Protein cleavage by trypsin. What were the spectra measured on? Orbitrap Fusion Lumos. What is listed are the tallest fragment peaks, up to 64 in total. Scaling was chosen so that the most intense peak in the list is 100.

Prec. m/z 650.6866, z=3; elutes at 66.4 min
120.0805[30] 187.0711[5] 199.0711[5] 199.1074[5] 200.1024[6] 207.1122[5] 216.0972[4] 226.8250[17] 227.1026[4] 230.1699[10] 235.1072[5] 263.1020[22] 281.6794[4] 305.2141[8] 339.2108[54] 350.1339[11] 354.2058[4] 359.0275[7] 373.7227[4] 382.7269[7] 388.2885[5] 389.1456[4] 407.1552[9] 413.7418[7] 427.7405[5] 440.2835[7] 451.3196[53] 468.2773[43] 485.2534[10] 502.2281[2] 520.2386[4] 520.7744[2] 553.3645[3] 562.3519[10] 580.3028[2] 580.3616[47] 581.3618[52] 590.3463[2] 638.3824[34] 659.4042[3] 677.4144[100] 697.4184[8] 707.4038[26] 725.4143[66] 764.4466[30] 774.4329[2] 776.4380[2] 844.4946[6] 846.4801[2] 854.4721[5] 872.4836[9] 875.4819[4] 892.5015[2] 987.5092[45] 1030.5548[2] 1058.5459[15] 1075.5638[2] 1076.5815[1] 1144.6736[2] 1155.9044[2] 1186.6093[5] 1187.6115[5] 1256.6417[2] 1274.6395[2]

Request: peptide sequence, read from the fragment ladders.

At charge 3+, a precursor m/z of 650.6866 gives a neutral mass of 1949.038 Da.

Reading from the C-terminal end, the y series starts at water plus a proton (19.018):
y1 451.3196: +432.3018 = K(+304.21)
y2 580.3616: +129.0420 = E
y3 677.4144: +97.0528 = P
y4 764.4466: +87.0322 = S
y5 892.5015: +128.0549 = Q
Last y ion to whole peptide (MH+): 1057.54 = unidentified residues

b ions read from the N-terminal end; the starting point is a proton (1.007):
b1 468.2773: +467.2700 = Y with the terminal +304.21
b2 581.3618: +113.0845 = L/I
b3 638.3824: +57.0206 = G
b4 725.4143: +87.0319 = S
b5 872.4836: +147.0693 = F
b6 987.5092: +115.0256 = D
b7 1058.5459: +71.0367 = A
b8 1186.6093: +128.0634 = Q

Sequence matched: (+304.21)-YLGSFDAQSPEK(+304.21) (theoretical mass 1949.039 Da). The mass differences alone cannot distinguish L from I.

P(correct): 99%
Annotation:
* 451.3196 = y1
* 580.3616 = y2
* 677.4144 = y3
* 339.2108 = y3^2+
* 764.4466 = y4
* 382.7269 = y4^2+
* 892.5015 = y5
* 468.2773 = b1
* 581.3618 = b2
* 638.3824 = b3
* 725.4143 = b4
* 872.4836 = b5
* 987.5092 = b6
* 1058.5459 = b7
* 1186.6093 = b8
* 562.3519 = y2-18
* 281.6794 = y2-18^2+
* 659.4042 = y3-18
* 373.7227 = y4-18^2+
* 875.4819 = y5-17
* 707.4038 = b4-18
* 854.4721 = b5-18
* 440.2835 = a1
* 553.3645 = a2
* 697.4184 = a4
* 1030.5548 = a7
* 187.0711 = DA internal
* 199.1074 = PE-28 internal
* 200.1024 = AQ internal
* 207.1122 = SF-28 internal
* 216.0972 = QS internal
* 227.1026 = PE internal
* 235.1072 = SF internal
* 263.1020 = FD internal
* 350.1339 = SFD internal
* 407.1552 = GSFD internal
* 120.0805 = imm. F
* 305.2141 = intact tag
* 1187.6115 = b8 M+1